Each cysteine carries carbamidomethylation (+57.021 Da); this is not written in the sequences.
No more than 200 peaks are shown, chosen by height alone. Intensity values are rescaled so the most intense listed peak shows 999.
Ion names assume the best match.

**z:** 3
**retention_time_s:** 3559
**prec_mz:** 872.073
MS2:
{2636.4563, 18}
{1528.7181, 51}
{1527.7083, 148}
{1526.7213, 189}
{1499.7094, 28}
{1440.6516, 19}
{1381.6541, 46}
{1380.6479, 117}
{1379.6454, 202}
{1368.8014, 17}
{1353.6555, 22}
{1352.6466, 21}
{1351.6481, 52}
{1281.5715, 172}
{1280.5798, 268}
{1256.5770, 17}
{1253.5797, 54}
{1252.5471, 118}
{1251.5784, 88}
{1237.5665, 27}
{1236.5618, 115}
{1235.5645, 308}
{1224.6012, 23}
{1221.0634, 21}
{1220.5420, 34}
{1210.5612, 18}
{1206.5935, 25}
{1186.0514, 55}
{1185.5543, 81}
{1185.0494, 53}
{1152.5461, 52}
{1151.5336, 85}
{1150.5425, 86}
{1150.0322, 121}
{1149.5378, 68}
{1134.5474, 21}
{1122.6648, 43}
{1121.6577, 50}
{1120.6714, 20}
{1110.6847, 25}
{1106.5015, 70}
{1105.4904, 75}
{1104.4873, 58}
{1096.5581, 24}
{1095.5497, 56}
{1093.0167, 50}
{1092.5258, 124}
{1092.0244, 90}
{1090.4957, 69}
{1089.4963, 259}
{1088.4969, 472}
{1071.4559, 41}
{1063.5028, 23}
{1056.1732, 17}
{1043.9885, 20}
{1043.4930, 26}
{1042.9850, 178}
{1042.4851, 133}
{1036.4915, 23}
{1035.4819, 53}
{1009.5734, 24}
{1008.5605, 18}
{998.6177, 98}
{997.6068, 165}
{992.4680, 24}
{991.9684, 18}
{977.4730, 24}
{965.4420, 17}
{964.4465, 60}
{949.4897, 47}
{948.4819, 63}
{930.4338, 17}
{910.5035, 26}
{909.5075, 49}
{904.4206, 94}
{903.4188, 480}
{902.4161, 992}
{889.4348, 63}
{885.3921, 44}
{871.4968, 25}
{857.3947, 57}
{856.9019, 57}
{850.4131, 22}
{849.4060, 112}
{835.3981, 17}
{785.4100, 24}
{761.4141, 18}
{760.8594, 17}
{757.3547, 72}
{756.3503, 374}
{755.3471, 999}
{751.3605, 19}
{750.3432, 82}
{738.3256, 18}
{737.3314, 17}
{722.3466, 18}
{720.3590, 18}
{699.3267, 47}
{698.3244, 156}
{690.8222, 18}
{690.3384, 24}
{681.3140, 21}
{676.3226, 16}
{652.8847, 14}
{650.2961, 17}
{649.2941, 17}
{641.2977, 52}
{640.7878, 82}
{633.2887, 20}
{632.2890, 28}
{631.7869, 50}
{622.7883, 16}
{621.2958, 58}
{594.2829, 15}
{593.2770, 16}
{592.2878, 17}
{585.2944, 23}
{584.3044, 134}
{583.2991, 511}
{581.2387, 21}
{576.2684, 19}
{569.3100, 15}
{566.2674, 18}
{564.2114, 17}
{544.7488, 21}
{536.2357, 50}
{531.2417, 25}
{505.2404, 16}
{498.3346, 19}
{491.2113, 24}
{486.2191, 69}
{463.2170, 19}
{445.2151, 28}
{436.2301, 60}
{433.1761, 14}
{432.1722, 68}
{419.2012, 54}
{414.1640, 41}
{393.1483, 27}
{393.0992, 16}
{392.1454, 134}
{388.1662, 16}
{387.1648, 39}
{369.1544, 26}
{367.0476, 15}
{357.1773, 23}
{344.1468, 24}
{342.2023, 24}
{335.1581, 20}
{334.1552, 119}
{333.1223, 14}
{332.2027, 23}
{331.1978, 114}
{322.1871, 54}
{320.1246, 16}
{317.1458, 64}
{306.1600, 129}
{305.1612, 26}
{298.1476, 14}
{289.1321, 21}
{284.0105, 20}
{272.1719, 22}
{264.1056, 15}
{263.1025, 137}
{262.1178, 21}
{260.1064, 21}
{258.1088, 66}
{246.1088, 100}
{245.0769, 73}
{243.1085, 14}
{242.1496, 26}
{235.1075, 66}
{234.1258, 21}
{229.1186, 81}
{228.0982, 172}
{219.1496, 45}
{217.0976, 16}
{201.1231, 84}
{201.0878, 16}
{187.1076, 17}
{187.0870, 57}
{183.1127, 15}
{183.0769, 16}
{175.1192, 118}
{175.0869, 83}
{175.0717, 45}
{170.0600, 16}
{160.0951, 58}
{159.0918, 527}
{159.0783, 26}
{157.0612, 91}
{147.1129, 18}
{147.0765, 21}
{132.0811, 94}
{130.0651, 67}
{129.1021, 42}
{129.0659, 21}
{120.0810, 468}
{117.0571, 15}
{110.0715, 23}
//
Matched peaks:
* 175.12 = y1
* 322.19 = y2
* 436.23 = y3
* 583.30 = y4
* 698.32 = y5
* 755.35 = y6
* 902.42 = y7
* 1088.50 = y8
* 544.75 = y8++
* 1235.56 = y9
* 991.97 = y15++
* 1042.49 = y16++
* 1092.02 = y17++
* 1149.54 = y18++
* 1185.05 = y19++
* 175.07 = b2
* 246.11 = b3
* 317.15 = b4
* 432.17 = b5
* 531.24 = b6
* 889.43 = b9
* 576.27 = b11++
* 1280.58 = b12
* 640.79 = b12++
* 1379.65 = b13
* 1526.72 = b14
* 856.90 = b15++
* 930.43 = b16++
* 1220.54 = b21++
* 305.16 = y2-NH3
* 419.20 = y3-NH3
* 566.27 = y4-NH3
* 737.33 = y6-H2O
* 738.33 = y6-NH3
* 885.39 = y7-NH3
* 536.24 = y8-NH3++
* 157.06 = b2-H2O
* 228.10 = b3-H2O
* 414.16 = b5-H2O
* 631.79 = b12-H2O++
* 681.31 = b13-H2O++
* 147.08 = a2
* 1351.65 = a13
* 159.08 = internal-SA
* 183.11 = internal-VT-H2O
* 201.12 = internal-VT
* 229.12 = internal-EV
* 234.13 = internal-FN-CO
* 235.11 = internal-FD-CO
* 245.08 = internal-DE
* 258.11 = internal-AAD
* 262.12 = internal-FN
* 263.10 = internal-FD
* 306.16 = internal-FW-CO
* 320.12 = internal-FGD
* 334.16 = internal-FW
* 344.15 = internal-DEV
* 357.18 = internal-AADV
* 392.15 = internal-FDE
* 491.21 = internal-FDEV
* 120.08 = Imm-F
* 159.09 = Imm-W
* 160.10 = Imm-W isotope
* 264.11 = internal-FD isotope
* 335.16 = internal-FW isotope
* 393.15 = internal-FDE isotope
* 433.18 = b5 isotope
* 584.30 = y4 isotope
* 632.29 = b12-H2O++ isotope
* 699.33 = y5 isotope
* 756.35 = y6 isotope
* 757.35 = y6 2nd isotope
* 903.42 = y7 isotope
* 904.42 = y7 2nd isotope
* 992.47 = y15++ isotope
* 1042.99 = y16++ isotope
* 1043.49 = y16++ 2nd isotope
* 1043.99 = y16++ 3rd isotope
* 1089.50 = y8 isotope
* 1090.50 = y8 2nd isotope
* 1092.53 = y17++ isotope
* 1150.03 = y18++ isotope
* 1150.54 = y18++ 2nd isotope
* 1185.55 = y19++ isotope
* 1186.05 = y19++ 2nd isotope
* 1236.56 = y9 isotope
* 1237.57 = y9 2nd isotope
* 1352.65 = a13 isotope
* 1353.66 = a13 2nd isotope
* 1380.65 = b13 isotope
* 1381.65 = b13 2nd isotope
Proposed peptide: SSAADVTTRFDEVFWFGDFNFR
Confidence: 99%
Other contenders: none
Molecular formula: C121H164N30O36; Matched intensity: 72%; Cleavages seen: 18 of 21; From protein: Phosphatidylinositol polyphosphate 5-phosphatase type IV (INPP5E, Q9NRR6); Position in protein: 460-481; Protein's organism: Homo sapiens

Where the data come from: Organism: Homo sapiens. Protein digestion was performed with trypsin. Fragmented using HCD.